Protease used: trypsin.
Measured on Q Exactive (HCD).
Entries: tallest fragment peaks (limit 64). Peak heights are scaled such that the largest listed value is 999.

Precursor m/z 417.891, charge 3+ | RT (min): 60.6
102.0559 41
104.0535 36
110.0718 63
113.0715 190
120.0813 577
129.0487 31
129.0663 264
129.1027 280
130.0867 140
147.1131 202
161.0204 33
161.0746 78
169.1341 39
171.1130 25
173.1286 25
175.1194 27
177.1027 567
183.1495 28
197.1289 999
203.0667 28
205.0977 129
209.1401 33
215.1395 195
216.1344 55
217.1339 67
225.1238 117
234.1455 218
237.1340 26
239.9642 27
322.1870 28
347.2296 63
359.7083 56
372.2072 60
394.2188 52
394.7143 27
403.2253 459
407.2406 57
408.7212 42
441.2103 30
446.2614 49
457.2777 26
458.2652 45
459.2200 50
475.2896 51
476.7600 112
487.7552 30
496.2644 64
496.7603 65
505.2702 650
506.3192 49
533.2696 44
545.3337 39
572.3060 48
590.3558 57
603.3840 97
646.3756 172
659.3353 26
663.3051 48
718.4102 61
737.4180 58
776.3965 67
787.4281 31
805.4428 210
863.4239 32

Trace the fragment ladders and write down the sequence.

Precursor at m/z 417.891 and 3+, hence neutral mass 1250.651 Da.

y ions in order from the C-terminus, measured from water plus a proton (19.018):
y1 147.1131: +128.0953 = K
y2 234.1455: +87.0324 = S
y3 347.2296: +113.0841 = L/I
y4 475.2896: +128.0600 = Q
y5 603.3840: +128.0944 = K
y6 718.4102: +115.0262 = D
y7 805.4428: +87.0326 = S
From: last y ion; to: whole peptide (MH+); difference: 446.22 = residues not identified by this step

Together the steps give [gap 446.22]SDKQLSK, with each open stretch written as its mass. Mass does not tell L from I, so L stands for either.

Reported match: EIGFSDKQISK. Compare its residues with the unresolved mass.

The gap of 446.22 is EIGF, calculated 446.217.
The whole peptide comes to 1250.651 Da, against 1250.651 measured.

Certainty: secure
Fragment annotation: 102.0559 -> a1, 120.0813 -> immonium F, 129.1027 -> y1-H2O, 130.0867 -> y1-NH3, 147.1131 -> y1, 171.1130 -> int(IG), 177.1027 -> int(GF-CO), 203.0667 -> int(SD), 205.0977 -> int(GF), 215.1395 -> a2, 216.1344 -> y2-H2O, 225.1238 -> b2-H2O, 234.1455 -> y2, 347.2296 -> y3, 359.7083 -> y6++, 394.2188 -> y7-H2O++, 394.7143 -> y7-NH3++, 403.2253 -> y7++, 457.2777 -> y4-H2O, 458.2652 -> y4-NH3, 459.2200 -> int(SDKQ), 475.2896 -> y4, 476.7600 -> y8++, 496.2644 -> y9-H2O++, 496.7603 -> y9-NH3++, 505.2702 -> y9++, 603.3840 -> y5, 718.4102 -> y6, 787.4281 -> y7-H2O, 805.4428 -> y7